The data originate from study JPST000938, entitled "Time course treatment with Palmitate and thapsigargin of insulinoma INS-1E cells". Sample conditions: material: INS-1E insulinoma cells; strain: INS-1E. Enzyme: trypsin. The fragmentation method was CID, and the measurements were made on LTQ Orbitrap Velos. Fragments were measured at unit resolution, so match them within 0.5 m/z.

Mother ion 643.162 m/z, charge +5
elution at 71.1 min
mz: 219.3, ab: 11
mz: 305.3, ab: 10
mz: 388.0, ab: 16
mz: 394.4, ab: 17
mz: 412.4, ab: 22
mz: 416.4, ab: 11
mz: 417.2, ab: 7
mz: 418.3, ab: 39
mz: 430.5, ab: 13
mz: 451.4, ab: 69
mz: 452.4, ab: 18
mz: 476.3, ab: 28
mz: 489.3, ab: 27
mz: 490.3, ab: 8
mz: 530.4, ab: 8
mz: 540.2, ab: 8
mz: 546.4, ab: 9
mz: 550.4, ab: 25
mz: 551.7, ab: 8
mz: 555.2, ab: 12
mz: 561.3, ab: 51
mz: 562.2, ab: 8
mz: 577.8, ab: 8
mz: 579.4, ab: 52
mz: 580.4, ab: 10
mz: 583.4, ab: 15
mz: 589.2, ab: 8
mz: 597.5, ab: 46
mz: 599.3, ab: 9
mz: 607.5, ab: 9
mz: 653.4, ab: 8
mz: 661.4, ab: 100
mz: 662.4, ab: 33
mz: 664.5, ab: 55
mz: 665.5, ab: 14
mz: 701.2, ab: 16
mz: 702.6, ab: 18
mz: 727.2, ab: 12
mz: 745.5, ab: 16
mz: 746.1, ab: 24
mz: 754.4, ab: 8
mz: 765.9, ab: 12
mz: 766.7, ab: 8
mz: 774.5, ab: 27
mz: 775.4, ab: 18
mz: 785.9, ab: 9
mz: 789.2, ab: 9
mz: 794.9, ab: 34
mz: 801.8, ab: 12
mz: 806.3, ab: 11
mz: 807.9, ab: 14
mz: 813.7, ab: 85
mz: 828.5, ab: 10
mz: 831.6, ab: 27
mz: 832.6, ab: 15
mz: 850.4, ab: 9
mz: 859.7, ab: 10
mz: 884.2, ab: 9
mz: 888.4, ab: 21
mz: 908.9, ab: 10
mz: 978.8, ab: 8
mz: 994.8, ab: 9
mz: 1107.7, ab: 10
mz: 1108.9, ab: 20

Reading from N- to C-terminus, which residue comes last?
Lysine, symbol K.

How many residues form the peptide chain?
It has 21 residues.

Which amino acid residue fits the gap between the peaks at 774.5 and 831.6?
Gap 57.1: glycine (G), residue mass 57.0.

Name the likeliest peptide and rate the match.
(+304.21)-LAGDLGFEFFEASAK(+304.21)ENINVK(+304.21)
Probability: 99%

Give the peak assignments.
[(418.3, "b_1"), (451.4, "y_1"), (452.4, "y_1 13C"), (489.3, "b_2"), (490.3, "b_2 13C"), (546.4, "b_3"), (550.4, "y_2"), (561.3, "y_10^3"), (653.4, "y_12^3"), (661.4, "b_4"), (662.4, "b_4 13C"), (664.5, "y_3"), (665.5, "y_3 13C"), (727.2, "y_7^2"), (765.9, "b_11^2"), (774.5, "b_5"), (794.9, "y_15^3"), (806.3, "y_9^2"), (813.7, "y_16^3"), (831.6, "b_6"), (832.6, "b_6 13C"), (908.9, "y_19^3"), (1107.7, "b_8")]